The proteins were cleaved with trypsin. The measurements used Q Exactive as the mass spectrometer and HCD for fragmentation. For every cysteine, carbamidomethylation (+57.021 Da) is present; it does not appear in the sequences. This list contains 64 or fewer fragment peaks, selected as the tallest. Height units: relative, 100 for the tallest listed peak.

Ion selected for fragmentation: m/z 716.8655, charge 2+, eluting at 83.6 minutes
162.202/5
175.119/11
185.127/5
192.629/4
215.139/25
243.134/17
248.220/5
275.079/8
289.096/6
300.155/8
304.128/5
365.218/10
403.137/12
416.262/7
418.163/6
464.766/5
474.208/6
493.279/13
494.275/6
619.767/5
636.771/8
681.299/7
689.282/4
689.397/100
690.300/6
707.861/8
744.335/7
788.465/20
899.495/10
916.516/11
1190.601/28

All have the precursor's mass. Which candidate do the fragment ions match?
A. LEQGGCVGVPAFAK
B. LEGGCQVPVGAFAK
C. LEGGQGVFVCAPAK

Option B: LEGGCQVPVGAFAK.

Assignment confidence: 0.99
Peak labels: 689.397 y7; 1190.601 y12; 215.139 a2; 788.465 y8; 243.134 b2; 493.279 y5; 403.137 int(GGCQ); 916.516 y9; 899.495 y9-NH3; 365.218 y3; 300.155 b3; 707.861 p-H2O++; 275.079 int(GGC); 744.335 b7; 289.096 int(CQ)